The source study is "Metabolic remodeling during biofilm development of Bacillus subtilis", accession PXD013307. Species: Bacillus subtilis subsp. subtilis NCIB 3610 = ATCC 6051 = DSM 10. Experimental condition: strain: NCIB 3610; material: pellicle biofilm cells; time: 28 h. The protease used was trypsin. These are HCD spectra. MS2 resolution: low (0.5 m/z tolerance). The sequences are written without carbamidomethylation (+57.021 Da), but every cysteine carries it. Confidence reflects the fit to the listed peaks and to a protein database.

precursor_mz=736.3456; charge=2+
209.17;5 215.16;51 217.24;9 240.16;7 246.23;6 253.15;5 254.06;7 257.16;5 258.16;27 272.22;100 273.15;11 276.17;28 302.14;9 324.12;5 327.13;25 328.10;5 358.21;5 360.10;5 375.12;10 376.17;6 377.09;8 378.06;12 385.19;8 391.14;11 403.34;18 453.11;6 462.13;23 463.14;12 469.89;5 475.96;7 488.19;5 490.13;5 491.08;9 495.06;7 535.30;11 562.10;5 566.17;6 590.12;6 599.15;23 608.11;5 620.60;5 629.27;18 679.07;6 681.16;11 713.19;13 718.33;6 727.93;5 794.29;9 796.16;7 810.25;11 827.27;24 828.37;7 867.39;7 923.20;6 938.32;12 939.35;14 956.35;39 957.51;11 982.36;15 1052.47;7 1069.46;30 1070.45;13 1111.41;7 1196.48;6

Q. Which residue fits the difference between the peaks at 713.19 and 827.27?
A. The step is 114.08; asparagine (N) has residue mass 114.04 and matches it.

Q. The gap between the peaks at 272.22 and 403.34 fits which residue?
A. Gap 131.12: methionine (M), residue mass 131.04.

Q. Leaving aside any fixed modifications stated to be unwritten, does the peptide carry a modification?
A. No.

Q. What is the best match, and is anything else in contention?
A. TLGMIENNHADEK, probability 99%

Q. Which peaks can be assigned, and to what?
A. y2 276.17; y3 391.14; y4 462.13; y5 599.15; y6 713.19; y7 827.27; y8 956.35; y9 1069.46; y9++ 535.30; y11++ 629.27; b2 215.16; b3 272.22; b4 403.34; b11 1196.48; y2-H2O 258.16; y7-NH3 810.25; y8-H2O 938.32; y8-NH3 939.35; y9-NH3 1052.47; b3-H2O 254.06; b4-H2O 385.19; a4 375.12; a5 488.19; y7 isotope 828.37; y8 isotope 957.51; y9 isotope 1070.45